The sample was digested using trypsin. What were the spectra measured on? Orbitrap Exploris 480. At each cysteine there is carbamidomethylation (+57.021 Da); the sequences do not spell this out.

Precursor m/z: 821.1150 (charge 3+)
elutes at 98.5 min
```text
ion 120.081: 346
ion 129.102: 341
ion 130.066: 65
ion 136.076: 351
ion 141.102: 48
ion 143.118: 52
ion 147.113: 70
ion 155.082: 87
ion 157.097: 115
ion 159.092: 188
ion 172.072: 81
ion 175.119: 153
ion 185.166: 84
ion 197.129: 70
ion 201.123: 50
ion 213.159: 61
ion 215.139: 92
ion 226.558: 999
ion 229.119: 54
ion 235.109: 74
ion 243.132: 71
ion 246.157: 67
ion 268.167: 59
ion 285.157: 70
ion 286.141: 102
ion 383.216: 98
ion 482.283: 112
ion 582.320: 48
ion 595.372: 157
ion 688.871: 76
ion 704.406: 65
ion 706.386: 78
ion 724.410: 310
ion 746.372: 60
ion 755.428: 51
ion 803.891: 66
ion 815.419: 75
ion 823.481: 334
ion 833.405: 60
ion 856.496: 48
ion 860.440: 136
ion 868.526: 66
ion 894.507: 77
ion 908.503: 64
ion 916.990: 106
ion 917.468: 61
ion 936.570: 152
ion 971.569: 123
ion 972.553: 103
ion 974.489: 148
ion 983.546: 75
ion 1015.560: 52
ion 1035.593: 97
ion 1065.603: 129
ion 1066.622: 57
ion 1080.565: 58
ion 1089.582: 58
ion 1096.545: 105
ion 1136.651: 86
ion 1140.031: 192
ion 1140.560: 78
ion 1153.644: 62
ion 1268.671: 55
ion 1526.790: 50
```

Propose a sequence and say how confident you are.
1. GVELDKLLDLGNEELVELVHAR [secure]

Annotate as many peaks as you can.
129.102 [a2]; 823.481 [y7]; 724.410 [y6]; 595.372 [y5]; 175.119 [y1]; 936.570 [y8]; 1065.603 [y9]; 157.097 [b2]; 482.283 [y4]; 286.141 [b3]; 383.216 [y3]; 983.546 [b9]; 285.157 [int LGN]; 246.157 [y2]; 868.526 [b8]; 1153.644 [b11]; 755.428 [b7]

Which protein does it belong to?
40S ribosomal protein S15 (DAEQUDRAFT_768713, A0A165MGM1, Daedalea quercina), residues 36 to 57 (not unique: other genes encoding it, 1).